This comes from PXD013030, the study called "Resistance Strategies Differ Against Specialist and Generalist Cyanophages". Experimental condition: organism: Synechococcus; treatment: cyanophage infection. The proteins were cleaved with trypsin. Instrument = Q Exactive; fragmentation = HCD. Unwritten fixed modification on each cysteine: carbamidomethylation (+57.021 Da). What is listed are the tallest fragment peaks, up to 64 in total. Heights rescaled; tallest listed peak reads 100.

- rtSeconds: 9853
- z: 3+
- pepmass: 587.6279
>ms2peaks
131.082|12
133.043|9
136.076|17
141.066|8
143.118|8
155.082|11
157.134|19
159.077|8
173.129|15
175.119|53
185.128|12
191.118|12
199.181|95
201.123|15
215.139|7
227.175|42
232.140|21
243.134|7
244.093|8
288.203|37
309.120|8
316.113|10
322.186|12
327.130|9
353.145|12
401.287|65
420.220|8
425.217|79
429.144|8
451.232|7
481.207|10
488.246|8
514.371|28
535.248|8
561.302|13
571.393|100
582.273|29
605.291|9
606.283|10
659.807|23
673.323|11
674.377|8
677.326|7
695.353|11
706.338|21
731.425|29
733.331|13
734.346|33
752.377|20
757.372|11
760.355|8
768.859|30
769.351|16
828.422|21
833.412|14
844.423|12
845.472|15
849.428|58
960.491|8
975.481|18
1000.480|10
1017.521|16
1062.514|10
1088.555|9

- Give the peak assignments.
  imm(C(cam)) 133.043
y1 175.119
a2 199.181
int(LE-CO) 215.139
b2 227.175
int(LE) 243.134
int(AGD) 244.093
y2 288.203
int(EEG) 316.113
y3 401.287
y4 514.371
y5 571.393
b6 673.323
y6 731.425
y7 845.472
y8 960.491
y9-NH3 1000.480
y9 1017.521
y10 1088.555

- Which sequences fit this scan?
  LLEEGMAGDNCGLLLR, near certain, 99%

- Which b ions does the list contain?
  b2 and b6.

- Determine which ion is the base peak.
  The signal at m/z 571.393 is annotated y5: the last 5 residues (GLLLR), charge 1+.